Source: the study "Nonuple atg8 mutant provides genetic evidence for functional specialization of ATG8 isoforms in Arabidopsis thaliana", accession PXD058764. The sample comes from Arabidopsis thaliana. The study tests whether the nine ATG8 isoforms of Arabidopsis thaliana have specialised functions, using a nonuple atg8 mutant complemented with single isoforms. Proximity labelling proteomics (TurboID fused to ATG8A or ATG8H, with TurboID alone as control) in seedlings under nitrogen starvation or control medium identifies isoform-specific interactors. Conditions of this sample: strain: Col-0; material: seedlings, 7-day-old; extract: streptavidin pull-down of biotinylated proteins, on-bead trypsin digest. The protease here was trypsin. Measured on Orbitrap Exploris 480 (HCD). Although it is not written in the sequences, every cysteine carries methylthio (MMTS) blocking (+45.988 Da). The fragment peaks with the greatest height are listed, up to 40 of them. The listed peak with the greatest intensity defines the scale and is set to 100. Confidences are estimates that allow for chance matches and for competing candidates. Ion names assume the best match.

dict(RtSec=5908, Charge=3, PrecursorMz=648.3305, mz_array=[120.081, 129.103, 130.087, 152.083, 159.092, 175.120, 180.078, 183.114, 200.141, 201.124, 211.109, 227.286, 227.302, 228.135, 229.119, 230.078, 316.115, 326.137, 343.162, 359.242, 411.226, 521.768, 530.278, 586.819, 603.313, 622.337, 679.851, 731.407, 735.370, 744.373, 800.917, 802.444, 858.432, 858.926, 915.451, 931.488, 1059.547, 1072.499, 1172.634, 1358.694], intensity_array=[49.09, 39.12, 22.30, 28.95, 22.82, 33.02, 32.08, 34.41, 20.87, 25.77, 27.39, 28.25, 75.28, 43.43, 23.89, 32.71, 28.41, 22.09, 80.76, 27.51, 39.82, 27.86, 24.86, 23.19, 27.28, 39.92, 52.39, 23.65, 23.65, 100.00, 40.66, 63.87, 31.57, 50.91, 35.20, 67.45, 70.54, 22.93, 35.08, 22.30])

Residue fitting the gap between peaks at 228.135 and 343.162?
A gap of 115.027 fits aspartate (D), residue mass 115.027.

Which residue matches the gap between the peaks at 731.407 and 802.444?
The separation is 71.037, consistent with alanine (A) at residue mass 71.037.

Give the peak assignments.
175.120: y1 +R, 359.242: y3 +LA, 603.313: y5 +ED, 731.407: y6 +K, 802.444: y7 +A, 931.488: y8 +Q[Deamidated], 1059.547: y9 +Q, 530.278: y9^2, 1172.634: y10 +L, 586.819: y10^2, 622.337: y11^2 +A, 1358.694: y12 +D, 679.851: y12^2, 744.373: y13^2 +E, 800.917: y14^2 +L, 858.432: y15^2 +D, 915.451: y16^2 +N, 228.135: b2 +LN, 343.162: b3 +D, 521.768: y9-17^2, 211.109: b2-17, 326.137: b3-17, 200.141: a2, 201.124: int DL-28, 229.119: int DL, 230.078: int ND, 316.115: int EDA, 858.926: y15^2 iso1

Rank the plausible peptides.
LNDLEDALQQ[Deamidated]AKEDLAR
ID confidence: 0.95

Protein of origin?
Keratin, type II cytoskeletal 1 (KRT1, P04264, Homo sapiens), residues 444 to 460.

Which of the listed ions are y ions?
y1, y3, y5, y6, y7, y8, y9, y10, y11, y12, y13, y14, y15 and y16.

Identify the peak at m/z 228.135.
The peak at m/z 228.135 is the ion b2, which here means the first 2 residues (LN), charge 1+.